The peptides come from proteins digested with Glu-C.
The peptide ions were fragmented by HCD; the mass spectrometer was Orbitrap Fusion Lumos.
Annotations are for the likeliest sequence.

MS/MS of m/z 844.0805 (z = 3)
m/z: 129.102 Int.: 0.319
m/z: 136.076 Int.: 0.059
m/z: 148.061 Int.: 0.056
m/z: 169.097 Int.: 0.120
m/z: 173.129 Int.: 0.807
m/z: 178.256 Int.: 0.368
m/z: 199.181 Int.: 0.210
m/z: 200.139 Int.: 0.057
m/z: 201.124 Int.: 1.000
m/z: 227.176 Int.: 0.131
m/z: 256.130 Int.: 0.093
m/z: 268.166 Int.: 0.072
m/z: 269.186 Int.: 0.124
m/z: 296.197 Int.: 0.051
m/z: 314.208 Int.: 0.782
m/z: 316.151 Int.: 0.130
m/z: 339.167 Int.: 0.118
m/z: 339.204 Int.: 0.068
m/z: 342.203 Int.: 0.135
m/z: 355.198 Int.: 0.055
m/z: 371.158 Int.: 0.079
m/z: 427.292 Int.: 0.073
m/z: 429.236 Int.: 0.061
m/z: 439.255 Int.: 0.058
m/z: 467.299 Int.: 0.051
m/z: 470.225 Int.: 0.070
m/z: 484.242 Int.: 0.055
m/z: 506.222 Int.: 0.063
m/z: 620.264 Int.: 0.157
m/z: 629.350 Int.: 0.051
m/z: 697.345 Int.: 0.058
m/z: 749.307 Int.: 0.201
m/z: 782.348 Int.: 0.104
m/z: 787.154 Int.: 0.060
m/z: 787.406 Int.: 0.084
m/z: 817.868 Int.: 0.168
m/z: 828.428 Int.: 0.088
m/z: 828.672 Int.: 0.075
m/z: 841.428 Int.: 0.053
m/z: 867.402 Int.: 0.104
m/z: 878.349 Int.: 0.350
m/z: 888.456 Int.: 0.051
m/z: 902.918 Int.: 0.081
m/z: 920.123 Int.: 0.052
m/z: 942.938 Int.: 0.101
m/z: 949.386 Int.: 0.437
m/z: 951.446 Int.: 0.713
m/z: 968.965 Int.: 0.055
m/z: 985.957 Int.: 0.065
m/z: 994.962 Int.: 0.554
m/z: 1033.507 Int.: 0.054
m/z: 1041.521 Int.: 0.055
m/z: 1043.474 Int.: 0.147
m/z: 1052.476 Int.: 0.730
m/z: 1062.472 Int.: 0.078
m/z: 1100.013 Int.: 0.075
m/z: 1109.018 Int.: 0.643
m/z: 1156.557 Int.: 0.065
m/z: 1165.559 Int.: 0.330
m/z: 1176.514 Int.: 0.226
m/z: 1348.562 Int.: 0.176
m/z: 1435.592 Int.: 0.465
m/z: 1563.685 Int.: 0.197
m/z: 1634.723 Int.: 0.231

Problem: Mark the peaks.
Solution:
148.061 y1
506.222 y4
620.264 y5
749.307 y6
878.349 y7
949.386 y8
1062.472 y9
1176.514 y10
1348.562 y12
1435.592 y13
1563.685 y14
782.348 y14²⁺
1634.723 y15
817.868 y15²⁺
867.402 y16²⁺
902.918 y17²⁺
951.446 y18²⁺
994.962 y19²⁺
1052.476 y20²⁺
1109.018 y21²⁺
1165.559 y22²⁺
201.124 b2
314.208 b3
427.292 b4
629.350 b6
942.938 y18-NH3²⁺
985.957 y19-H2O²⁺
1043.474 y20-H2O²⁺
1100.013 y21-H2O²⁺
1156.557 y22-H2O²⁺
296.197 b3-H2O
173.129 a2
169.097 internal-PA
199.181 internal-LL-CO
200.139 internal-AK
227.176 internal-LL
256.130 internal-SPA
268.166 internal-PAV
316.151 internal-LDS
339.204 internal-PAVA
342.203 internal-LLD
355.198 internal-SPAV
371.158 internal-DSPA
429.236 internal-LLDS
467.299 internal-PAVAK

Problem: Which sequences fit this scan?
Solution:
- SLLLDSPAVAKSGDNLAEENSRDE: secure

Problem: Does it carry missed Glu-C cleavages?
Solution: 2 (after E18 and E19).